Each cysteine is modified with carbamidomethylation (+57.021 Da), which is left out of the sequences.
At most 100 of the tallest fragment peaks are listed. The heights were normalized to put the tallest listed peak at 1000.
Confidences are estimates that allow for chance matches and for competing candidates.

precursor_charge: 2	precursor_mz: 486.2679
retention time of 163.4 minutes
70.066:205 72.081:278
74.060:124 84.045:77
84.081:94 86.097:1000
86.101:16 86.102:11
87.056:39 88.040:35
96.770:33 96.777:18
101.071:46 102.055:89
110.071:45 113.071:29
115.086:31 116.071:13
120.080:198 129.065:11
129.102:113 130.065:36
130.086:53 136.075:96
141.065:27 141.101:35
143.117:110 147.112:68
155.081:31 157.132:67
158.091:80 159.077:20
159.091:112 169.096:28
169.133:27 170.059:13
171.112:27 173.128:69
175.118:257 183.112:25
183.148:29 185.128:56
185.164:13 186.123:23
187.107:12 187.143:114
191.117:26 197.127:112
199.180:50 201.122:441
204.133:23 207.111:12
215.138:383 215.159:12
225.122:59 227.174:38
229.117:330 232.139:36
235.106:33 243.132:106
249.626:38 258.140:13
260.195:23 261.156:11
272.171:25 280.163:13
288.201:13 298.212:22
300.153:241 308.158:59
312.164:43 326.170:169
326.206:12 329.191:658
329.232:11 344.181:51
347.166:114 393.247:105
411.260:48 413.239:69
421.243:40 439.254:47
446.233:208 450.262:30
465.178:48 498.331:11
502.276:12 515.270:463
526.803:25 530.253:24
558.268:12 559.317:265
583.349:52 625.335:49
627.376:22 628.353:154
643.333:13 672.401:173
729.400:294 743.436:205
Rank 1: ELTLWPGR
Match confidence: confident
Other candidates: none
Modified residues: none; Theoretical neutral mass: 970.5236 Da; Error: -2.4 ppm; Backbone bonds with an ion: 6 of 7; Observed mass: 970.521 Da; Residues whose order the peaks leave open: E1-L2
Fragment annotation: 70.066 is imm(P), 74.060 is imm(T), 84.045 is imm(E-H2O), 86.097 is imm(L/I), 102.055 is a1, 155.081 is PG internal, 158.091 is y1-NH3, 159.091 is imm(W), 175.118 is y1, 215.138 is a2, 225.122 is b2-H2O, 232.139 is y2, 243.132 is b2, 249.626 is y4-NH3(2+), 258.140 is y4(2+), 312.164 is y3-NH3, 326.170 is b3-H2O, 329.191 is y3, 344.181 is b3, 439.254 is b4-H2O, 515.270 is y4, 625.335 is b5-H2O, 628.353 is y5, 729.400 is y6

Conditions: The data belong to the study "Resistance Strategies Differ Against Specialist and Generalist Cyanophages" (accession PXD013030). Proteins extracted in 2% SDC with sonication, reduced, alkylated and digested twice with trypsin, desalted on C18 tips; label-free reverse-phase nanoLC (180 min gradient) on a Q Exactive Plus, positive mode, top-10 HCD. Sample details: organism: Synechococcus; treatment: cyanophage infection. Cleavage enzyme: trypsin. Peptide fragmentation: HCD.